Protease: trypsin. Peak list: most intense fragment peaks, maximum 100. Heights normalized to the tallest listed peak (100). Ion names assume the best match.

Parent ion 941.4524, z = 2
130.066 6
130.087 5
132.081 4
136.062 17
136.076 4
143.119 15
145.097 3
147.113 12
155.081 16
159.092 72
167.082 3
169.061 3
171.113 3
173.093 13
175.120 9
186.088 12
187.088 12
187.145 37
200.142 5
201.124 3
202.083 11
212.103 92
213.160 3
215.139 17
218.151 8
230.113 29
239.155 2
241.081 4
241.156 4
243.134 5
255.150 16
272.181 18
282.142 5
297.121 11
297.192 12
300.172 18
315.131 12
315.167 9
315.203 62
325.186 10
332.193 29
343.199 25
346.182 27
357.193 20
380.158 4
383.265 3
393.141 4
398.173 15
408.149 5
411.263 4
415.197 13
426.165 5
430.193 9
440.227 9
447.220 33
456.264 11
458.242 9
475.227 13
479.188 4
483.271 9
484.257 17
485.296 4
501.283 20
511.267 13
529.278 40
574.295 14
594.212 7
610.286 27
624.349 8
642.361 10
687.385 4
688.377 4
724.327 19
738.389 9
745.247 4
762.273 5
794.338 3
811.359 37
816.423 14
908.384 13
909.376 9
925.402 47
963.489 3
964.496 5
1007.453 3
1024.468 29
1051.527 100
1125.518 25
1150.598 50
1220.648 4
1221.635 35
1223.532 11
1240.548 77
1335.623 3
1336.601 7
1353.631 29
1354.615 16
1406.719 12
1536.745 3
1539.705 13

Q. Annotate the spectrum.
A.
- 130.09: y1-NH3
- 136.08: Y immonium
- 143.12: int. GL-CO
- 145.10: a2
- 147.11: y1
- 155.08: b2-H2O
- 159.09: W immonium
- 171.11: int. GL
- 173.09: b2
- 186.09: int. NA
- 201.12: y2-NH3
- 202.08: int. NS
- 212.10: b3-H2O
- 218.15: y2
- 230.11: b3
- 300.17: int. LW
- 315.17: y3-NH3
- 315.20: a4
- 325.19: b4-H2O
- 332.19: y3
- 343.20: b4
- 357.19: int. GLW
- 393.14: int. NYD
- 415.20: int. WLD
- 430.19: y4-NH3
- 447.22: y4
- 458.24: int. TGLW
- 479.19: int. NSNY
- 501.28: a5
- 511.27: b5-H2O
- 529.28: b5
- 610.29: y5
- 624.35: b6-H2O
- 642.36: b6
- 724.33: y6
- 794.34: y7-NH3
- 811.36: y7
- 908.38: y8-NH3
- 925.40: y8
- 1007.45: y9-NH3
- 1024.47: y9
- 1125.52: y10
- 1240.55: y11
- 1335.62: y12-H2O
- 1336.60: y12-NH3
- 1353.63: y12
- 1539.71: y13

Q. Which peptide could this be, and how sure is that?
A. ATGLWLDTVNSNYDNAK [very strong]

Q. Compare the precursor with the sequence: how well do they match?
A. m/z (calc) = 941.4525; error = -0.1 ppm.

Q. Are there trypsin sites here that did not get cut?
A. No missed sites.

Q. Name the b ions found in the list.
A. b2, b3, b4, b5 and b6.

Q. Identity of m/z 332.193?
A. Peak at m/z 332.193, assigned y3: the last 3 residues (NAK), charge 1+.